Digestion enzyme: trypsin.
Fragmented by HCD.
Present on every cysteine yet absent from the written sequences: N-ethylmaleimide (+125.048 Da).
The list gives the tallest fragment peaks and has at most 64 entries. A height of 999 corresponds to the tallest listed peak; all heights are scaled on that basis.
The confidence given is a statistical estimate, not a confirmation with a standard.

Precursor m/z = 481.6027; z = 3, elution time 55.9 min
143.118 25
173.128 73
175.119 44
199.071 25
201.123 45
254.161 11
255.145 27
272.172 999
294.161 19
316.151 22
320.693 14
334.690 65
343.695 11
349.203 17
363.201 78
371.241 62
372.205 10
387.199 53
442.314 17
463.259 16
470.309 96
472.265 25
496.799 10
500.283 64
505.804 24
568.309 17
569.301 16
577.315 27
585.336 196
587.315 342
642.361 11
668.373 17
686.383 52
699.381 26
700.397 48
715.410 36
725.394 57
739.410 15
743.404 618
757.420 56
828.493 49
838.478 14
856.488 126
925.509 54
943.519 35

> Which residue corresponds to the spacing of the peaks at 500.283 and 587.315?
Delta = 87.032; match: serine (S) (residue mass 87.032).

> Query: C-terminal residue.
Arginine, i.e. R.

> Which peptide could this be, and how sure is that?
RTLVDTGLSLDPR (0.99)

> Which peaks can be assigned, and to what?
{"y1": 175.119, "y2": 272.172, "y3": 387.199, "y4": 500.283, "y5": 587.315, "y5++": 294.161, "y6": 700.397, "y7": 757.420, "b3": 371.241, "b4": 470.309, "b5": 585.336, "b6": 686.383, "b6++": 343.695, "b7": 743.404, "b7++": 372.205, "b8": 856.488, "b9": 943.519, "b9++": 472.265, "y2-H2O": 254.161, "y2-NH3": 255.145, "y5-H2O": 569.301, "y7-H2O": 739.410, "b5-NH3": 568.309, "b6-H2O": 668.373, "b6-H2O++": 334.690, "b7-H2O": 725.394, "b7-H2O++": 363.201, "b8-H2O": 838.478, "b9-H2O": 925.509, "b9-H2O++": 463.259, "b11-H2O++": 577.315, "a4": 442.314, "a7": 715.410, "a8": 828.493, "int LS-CO": 173.128, "int LS": 201.123, "int VDT": 316.151}

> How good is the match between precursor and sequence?
Referenced to the computed m/z of 481.6036, the error is -1.8 ppm.

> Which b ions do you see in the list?
b3, b4, b5, b6, b7, b8 and b9.

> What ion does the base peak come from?
At m/z 272.172: y2, corresponding to the last 2 residues (PR), charge 1+.

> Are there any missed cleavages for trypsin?
No cut occurred after R1, so the count is 1.